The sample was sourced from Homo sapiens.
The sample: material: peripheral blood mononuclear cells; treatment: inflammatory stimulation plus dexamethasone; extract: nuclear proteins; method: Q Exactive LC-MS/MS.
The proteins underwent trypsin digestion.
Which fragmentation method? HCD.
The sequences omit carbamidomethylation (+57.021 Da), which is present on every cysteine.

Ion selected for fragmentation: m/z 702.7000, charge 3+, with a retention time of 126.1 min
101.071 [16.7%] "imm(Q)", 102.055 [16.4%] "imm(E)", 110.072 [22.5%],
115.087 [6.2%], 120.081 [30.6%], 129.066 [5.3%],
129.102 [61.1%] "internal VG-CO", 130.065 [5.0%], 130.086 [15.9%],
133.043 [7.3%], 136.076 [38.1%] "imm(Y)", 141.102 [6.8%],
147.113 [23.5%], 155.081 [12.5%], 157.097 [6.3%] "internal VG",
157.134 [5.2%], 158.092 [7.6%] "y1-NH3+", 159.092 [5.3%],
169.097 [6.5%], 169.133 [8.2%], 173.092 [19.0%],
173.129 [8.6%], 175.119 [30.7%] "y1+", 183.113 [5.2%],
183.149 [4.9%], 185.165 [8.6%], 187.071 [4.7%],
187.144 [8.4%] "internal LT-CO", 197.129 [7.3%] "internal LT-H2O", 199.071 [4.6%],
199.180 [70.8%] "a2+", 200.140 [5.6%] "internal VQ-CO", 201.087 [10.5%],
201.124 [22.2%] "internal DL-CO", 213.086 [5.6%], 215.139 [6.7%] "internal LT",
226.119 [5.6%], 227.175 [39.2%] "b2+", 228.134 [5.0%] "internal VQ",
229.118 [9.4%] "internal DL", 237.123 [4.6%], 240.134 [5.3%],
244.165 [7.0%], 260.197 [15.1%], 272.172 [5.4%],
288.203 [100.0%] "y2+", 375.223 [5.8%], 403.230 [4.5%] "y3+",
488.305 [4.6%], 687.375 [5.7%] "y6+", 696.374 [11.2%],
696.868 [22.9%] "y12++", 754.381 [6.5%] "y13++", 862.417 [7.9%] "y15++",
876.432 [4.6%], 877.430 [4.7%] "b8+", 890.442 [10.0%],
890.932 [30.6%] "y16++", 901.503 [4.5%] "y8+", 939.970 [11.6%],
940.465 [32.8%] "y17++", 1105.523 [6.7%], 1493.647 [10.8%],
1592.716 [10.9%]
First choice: LLVGSEDYGRDLTGVQN(+0.98)LR
Conf.: 99%
Modified residues: deamidation on N17; Molecular formula: C90H148N26O32; Theoretical neutral mass: 2105.0753 Da; Explained intensity: 62%; Backbone bonds with an ion: 11 of 18; Protein's organism: Homo sapiens; Measured neutral mass: 2105.078 Da; Stretches of unproven order: S5-E6, G9-D11, L12-T13, G14-Q16